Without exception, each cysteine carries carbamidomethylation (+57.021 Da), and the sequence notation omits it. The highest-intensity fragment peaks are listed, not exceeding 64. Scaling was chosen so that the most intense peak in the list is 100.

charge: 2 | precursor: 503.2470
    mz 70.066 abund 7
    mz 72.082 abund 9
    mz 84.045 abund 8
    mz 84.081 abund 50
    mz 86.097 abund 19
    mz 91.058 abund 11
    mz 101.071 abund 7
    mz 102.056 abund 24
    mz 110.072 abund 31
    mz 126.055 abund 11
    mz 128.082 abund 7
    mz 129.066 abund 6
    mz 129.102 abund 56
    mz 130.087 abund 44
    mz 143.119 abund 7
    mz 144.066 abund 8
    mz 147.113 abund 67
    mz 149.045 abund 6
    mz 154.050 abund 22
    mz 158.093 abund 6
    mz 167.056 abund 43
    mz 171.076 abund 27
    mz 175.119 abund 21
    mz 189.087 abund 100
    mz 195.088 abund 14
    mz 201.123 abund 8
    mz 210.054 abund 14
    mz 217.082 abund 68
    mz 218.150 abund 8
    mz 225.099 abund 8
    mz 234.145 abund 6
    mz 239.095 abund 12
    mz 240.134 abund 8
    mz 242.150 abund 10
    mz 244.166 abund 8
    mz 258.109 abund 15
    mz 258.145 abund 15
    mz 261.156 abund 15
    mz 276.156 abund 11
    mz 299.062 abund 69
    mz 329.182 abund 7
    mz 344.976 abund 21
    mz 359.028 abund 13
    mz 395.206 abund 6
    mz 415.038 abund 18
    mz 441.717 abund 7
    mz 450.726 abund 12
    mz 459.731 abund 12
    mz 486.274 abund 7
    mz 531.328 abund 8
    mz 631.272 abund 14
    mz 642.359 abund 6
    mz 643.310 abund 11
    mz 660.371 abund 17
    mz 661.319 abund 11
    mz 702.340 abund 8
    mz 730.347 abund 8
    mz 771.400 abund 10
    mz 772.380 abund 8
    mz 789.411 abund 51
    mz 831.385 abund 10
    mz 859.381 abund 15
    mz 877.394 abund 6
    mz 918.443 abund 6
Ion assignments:
ion	m/z
y1+	147.113
y2+	276.156
y4+	531.328
y5+	660.371
y6+	789.411
y6++	395.206
y7+	918.443
y7++	459.731
b2+	217.082
b5+	631.272
b6+	730.347
b7+	859.381
y1-H2O+	129.102
y1-NH3+	130.087
y2-H2O+	258.145
y5-H2O+	642.359
y6-H2O+	771.400
y6-NH3+	772.380
y7-H2O++	450.726
a2+	189.087
a6+	702.340
a7+	831.385
imm(V)	72.082
imm(E-H2O)	84.045
imm(K-NH3)	84.081
imm(E)	102.056
Call: SEEERVEK [near certain, 99%]
Modifications: none | Formula: C40H68N12O18 | Calculated monoisotopic mass: 1004.4775 Da | Backbone bonds with an ion: 7 of 7 | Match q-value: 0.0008 | Taxon: Caenorhabditis elegans | Neutral mass: 1004.479 Da | Order not fixed by the main ion series: none

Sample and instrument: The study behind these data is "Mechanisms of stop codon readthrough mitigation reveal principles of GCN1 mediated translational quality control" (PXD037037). The study's record names Caenorhabditis elegans and Homo sapiens. The enzyme used for digestion was trypsin. Which instrument and fragmentation? Q Exactive HF and HCD.